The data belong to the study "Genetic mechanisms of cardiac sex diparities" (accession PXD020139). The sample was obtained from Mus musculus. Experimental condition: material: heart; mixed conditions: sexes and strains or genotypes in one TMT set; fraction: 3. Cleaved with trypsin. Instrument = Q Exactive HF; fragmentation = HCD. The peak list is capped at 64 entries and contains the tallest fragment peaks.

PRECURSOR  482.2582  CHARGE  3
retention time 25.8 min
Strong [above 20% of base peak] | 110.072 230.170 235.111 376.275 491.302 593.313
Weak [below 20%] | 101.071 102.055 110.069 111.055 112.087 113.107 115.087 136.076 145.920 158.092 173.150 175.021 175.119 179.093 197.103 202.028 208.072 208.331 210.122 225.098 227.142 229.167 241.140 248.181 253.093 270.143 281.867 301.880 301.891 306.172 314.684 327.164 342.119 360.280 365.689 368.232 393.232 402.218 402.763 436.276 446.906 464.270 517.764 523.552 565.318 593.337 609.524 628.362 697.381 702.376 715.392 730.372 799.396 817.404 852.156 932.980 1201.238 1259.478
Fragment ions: 376.275 -> y1 | 491.302 -> y2 | 628.362 -> y3 | 314.684 -> y3^2 | 715.392 -> y4 | 393.232 -> b1 | 464.270 -> b2 | 593.313 -> b3 | 730.372 -> b4 | 365.689 -> b4^2 | 817.404 -> b5 | 306.172 -> y3-NH3^2 | 697.381 -> y4-H2O | 517.764 -> y7-H2O^2 | 799.396 -> b5-H2O | 436.276 -> a2 | 565.318 -> a3 | 702.376 -> a4 | 197.103 -> internal-HS-CO | 225.098 -> internal-HS | 253.093 -> internal-HD | 102.055 -> imm E | 110.072 -> imm H | 136.076 -> imm Y | 230.170 -> tag ion
Proposed peptide: [TMT6plex]-YAEHSHDK[TMT6plex]
Confidence in the match: 99%
PTMs: a TMT 6/10/11-plex tag on the N-terminus and a TMT 6/10/11-plex tag on K8 | Molecular formula: C58[13C]8H99N15[15N]2O19 | Calculated monoisotopic mass: 1443.7512 Da | Intensity explained: 63% | Cleavages seen: 7 of 7 | Stretches of unproven order: none